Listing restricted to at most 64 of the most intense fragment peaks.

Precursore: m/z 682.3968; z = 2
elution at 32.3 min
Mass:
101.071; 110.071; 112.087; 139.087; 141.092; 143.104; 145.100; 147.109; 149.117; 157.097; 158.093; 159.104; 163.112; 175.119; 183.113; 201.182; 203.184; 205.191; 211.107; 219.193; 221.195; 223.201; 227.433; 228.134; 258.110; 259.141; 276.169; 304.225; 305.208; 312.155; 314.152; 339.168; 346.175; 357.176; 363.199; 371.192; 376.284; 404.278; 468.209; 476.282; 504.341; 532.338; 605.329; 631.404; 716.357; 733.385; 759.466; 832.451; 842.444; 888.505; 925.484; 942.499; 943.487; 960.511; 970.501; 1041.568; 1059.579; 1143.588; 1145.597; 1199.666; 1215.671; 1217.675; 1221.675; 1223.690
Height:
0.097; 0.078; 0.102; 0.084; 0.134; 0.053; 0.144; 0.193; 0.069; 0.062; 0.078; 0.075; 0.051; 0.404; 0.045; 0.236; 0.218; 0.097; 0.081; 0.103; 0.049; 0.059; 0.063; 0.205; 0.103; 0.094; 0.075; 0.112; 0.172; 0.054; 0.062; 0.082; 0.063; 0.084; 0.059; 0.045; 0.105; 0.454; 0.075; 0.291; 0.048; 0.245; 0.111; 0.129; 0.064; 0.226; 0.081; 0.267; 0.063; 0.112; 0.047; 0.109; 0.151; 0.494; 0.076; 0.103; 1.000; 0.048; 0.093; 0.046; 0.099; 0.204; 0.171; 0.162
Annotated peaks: y1 +R (175.119); y2 +T (276.169); y3 +S (363.199); y4 +L (476.282); y5 +E (605.329); y6 +Q (733.385); y7 +V (832.451); y8 +Q (960.511); b1 +(+304.21)-V (404.278); b2 +Q (532.338); b3 +V (631.404); b4 +Q (759.466); b5 +E (888.505); y1-17 (158.093); y2-17 (259.141); y3-17 (346.175); y6-17 (716.357); y8-18 (942.499); y8-17 (943.487); a1 (376.284); a2 (504.341); int. QV (228.134); int. QE (258.110); int. VQE-18 (339.168); int. VQE (357.176); int. QEL (371.192); imm(Q) (101.071); imm(R-17) (112.087)
Suggested sequence: (+304.21)-VQVQELSTR
Confidence in the match: 99%
Elemental formula: C51[13C]7H102N17[15N]O19; Monoisotopic mass: 1362.7774 Da; Mass error: +1.2 ppm; Share of listed intensity explained: 49%; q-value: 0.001; From protein: Dystonin (DST, A0A452G6L7); Protein positions: 6820-6828; Measured neutral mass: 1362.779 Da; Stretches of unproven order: none

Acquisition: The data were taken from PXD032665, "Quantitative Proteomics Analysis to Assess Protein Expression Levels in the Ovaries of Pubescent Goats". Sampled organism(s): Capra hircus. Proteins were digested with trypsin. Measured on Q Exactive HF.